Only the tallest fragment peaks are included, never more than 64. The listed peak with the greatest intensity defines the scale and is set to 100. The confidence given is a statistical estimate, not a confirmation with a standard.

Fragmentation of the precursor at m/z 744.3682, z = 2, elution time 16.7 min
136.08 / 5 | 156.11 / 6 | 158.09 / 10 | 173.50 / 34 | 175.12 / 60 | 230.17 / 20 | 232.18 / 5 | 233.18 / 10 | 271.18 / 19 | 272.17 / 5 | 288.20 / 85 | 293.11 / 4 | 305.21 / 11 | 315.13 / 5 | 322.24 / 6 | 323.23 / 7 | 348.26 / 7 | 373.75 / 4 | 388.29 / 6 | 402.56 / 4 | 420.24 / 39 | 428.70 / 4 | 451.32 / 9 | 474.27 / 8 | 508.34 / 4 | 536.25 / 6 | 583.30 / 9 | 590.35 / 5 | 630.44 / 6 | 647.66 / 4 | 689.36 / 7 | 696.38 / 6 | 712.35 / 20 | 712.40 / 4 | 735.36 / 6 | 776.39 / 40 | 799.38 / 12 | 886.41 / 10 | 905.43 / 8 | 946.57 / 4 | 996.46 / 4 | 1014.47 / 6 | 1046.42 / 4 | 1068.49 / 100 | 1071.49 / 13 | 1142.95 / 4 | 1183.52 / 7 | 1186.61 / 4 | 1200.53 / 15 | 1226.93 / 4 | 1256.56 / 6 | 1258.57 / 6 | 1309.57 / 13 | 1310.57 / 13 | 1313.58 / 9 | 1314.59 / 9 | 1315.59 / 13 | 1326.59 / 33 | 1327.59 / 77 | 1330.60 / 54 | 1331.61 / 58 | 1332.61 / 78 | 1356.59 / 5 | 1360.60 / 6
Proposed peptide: [+304.2071]-DYESSQGEIR (0.99)
Modified residues: a TMTpro tag on the N-terminus
Calculated monoisotopic mass: 1486.7224 Da
Precursor mass error: -0.4 ppm
Explained intensity: 47%
Organism: Rattus norvegicus
Precursor neutral mass: 1486.722 Da
Order not shown by the fragments: none
Interpreted peaks:
mz,ion
136.08,Y immonium
158.09,y1-NH3
175.12,y1
271.18,y2-NH3
288.20,y2
293.11,internal-YE
305.21,whole tag
315.13,internal-QGE
420.24,b1
474.27,y4
583.30,b2
689.36,y6
712.35,b3
735.36,p-H2O++
776.39,y7
799.38,b4
886.41,b5
905.43,y8
996.46,b6-H2O
1014.47,b6
1068.49,y9
1071.49,b7
1200.53,b8

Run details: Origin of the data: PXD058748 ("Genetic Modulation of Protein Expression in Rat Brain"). Sample organism: Rattus norvegicus. Recorded for this sample: material: whole brain. Peptides were generated by digestion with trypsin. The fragmentation method was HCD, and the measurements were made on Orbitrap Fusion.